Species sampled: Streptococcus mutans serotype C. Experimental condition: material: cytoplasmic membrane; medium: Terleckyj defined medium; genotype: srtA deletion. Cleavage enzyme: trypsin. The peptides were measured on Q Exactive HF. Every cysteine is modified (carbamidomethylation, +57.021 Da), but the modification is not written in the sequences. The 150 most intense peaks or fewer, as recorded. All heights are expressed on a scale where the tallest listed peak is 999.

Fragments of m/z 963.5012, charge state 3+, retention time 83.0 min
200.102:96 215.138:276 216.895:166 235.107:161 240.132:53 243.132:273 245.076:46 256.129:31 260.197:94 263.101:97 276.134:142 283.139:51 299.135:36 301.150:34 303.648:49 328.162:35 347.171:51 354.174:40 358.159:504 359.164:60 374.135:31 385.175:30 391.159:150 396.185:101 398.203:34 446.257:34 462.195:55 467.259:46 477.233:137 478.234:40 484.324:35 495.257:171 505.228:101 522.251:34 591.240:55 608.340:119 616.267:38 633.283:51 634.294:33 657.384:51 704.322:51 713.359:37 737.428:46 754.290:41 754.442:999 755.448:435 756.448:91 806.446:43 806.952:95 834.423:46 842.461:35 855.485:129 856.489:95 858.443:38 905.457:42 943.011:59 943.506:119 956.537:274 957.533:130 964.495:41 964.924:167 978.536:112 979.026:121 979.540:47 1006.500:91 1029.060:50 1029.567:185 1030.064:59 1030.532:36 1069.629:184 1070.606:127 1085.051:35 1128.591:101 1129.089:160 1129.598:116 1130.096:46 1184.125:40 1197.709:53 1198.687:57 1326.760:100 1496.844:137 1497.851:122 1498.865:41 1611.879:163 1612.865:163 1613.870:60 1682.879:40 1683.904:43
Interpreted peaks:
ion	m/z
int. QA	200.102
a2	215.138
int. DF-CO	235.107
b2	243.132
int. ED	245.076
y2	260.197
int. DF	263.101
int. FQ	276.134
int. AQT-H2O	283.139
int. PSN	299.135
int. AQT	301.150
int. QAQ	328.162
int. FQA	347.171
b3	358.159
b3 M+1	359.164
int. DFQ	391.159
int. PPSN	396.185
int. PSNV	398.203
int. DFQA	462.195
a4	477.233
a4 M+1	478.234
int. PPSNV	495.257
b4	505.228
int. PPSNVL	608.340
b5-NH3	616.267
b5	633.283
y6	657.384
b6	704.322
y7-NH3	737.428
y7	754.442
y7 M+1	755.448
y7 M+2	756.448
y15^2	806.446
y8	855.485
y8 M+1	856.489
y18^2	943.011
y18^2 M+1	943.506
y9	956.537
y9 M+1	957.533
y19^2	978.536
y20^2	1029.060
y10	1069.629
y22^2	1128.591
y22^2 M+1	1129.089
y22^2 M+2	1129.598
y22^2 M+3	1130.096
y23-NH3^2	1184.125
y11	1197.709
y12	1326.760
y14	1496.844
y14 M+1	1497.851
y14 M+2	1498.865
y15	1611.879
Suggested sequence: LEDFQAQTATTADGIEKLTTPPSNVLK 99%
Modifications: none
Molecular formula: C126H206N32O45
Theoretical neutral mass: 2887.4815 Da
Order not shown by the fragments: L1-E2, T10-A12, G14-I15, P22-V25, L26-K27